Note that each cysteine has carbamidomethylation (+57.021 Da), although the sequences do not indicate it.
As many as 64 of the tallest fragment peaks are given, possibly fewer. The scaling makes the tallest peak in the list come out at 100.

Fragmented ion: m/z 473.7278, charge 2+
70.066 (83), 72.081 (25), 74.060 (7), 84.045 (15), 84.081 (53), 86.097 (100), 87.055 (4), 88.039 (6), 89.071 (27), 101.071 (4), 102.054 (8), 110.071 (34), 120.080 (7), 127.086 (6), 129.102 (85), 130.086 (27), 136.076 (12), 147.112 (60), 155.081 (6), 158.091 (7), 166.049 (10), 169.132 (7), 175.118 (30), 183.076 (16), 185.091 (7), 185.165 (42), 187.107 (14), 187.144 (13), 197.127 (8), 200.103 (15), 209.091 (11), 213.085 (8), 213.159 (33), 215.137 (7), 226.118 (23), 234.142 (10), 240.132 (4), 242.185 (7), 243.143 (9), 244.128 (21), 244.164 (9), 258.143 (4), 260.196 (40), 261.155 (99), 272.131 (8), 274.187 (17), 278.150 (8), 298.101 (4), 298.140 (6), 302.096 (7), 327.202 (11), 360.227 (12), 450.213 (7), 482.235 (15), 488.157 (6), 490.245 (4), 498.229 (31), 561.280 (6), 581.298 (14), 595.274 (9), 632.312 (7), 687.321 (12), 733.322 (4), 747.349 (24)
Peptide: AQDAADDIK
Posterior probability: 99%
Modified residues: none | Monoisotopic mass: 945.4403 Da | Precursor neutral mass: 945.441 Da
What each peak is:
- Q-17 immonium, 84.045
- K-17 immonium, 84.081
- L/I immonium, 86.097
- D immonium, 88.039
- Q immonium, 101.071
- y1-18, 129.102
- y1-17, 130.086
- y1, 147.112
- b2-17, 183.076
- b2, 200.103
- y2-18, 242.185
- y2, 260.196
- b3-17, 298.101
- ADD internal, 302.096
- y4, 490.245
- y5, 561.280
- y6, 632.312
- y7, 747.349

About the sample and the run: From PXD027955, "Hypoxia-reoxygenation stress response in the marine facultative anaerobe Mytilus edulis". The sample was obtained from Mytilus edulis. The sample: material: digestive gland mitochondria; extract: phosphoprotein enrichment; treatment: hypoxia-reoxygenation (10 min anoxia, 15 min reoxygenation). Enzyme: trypsin. The peptides were measured on Q Exactive.